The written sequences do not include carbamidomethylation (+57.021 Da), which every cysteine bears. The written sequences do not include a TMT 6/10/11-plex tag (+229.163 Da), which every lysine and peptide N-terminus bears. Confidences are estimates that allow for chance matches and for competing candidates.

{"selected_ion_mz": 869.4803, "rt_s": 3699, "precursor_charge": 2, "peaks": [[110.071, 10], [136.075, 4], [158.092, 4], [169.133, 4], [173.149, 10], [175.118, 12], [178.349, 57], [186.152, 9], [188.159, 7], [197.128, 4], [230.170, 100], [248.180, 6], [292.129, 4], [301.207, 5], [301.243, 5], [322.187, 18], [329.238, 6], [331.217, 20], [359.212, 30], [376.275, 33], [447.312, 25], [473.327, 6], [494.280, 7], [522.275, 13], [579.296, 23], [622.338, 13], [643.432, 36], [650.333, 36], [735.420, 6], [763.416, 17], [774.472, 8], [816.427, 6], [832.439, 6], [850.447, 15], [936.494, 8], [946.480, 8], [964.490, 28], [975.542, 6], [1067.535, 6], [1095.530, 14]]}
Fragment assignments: {"imm(Y)": 136.075, "internal PV-CO": 169.133, "internal PV": 197.128, "tag ion": 230.170, "internal YGA": 292.129, "a1": 331.217, "b1": 359.212, "y1": 376.275, "y2": 447.312, "a2": 494.280, "b2": 522.275, "b3": 579.296, "a4": 622.338, "y4": 643.432, "b4": 650.333, "a5": 735.420, "b5": 763.416, "y5": 774.472, "b6-H2O": 832.439, "b6": 850.447, "a7": 936.494, "b7-H2O": 946.480, "b7": 964.490, "y7": 975.542, "a8": 1067.535, "b8": 1095.530}
Putative peptide: EYGALSNMPVAK (99%)
Elemental formula: C72[13C]8H130N16[15N]2O22S; Monoisotopic mass: 1736.9537 Da; Precursor error: -4.4 ppm; Intensity explained: 75%; Bond coverage: 10 of 11; Organism: Homo sapiens; Neutral mass: 1736.946 Da

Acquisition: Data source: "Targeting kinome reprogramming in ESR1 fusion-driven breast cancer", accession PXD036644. Species in the dataset: Homo sapiens and Mus musculus. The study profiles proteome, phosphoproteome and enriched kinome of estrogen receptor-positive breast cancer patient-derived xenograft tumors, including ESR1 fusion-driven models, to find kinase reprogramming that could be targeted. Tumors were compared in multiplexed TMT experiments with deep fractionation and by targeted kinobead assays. Sample details: material: patient-derived xenograft tumor; clinical group: ER-positive breast cancer; fraction: 05. The sample was digested using trypsin. The instrument in this experiment was LTQ Orbitrap; ions were fragmented by HCD.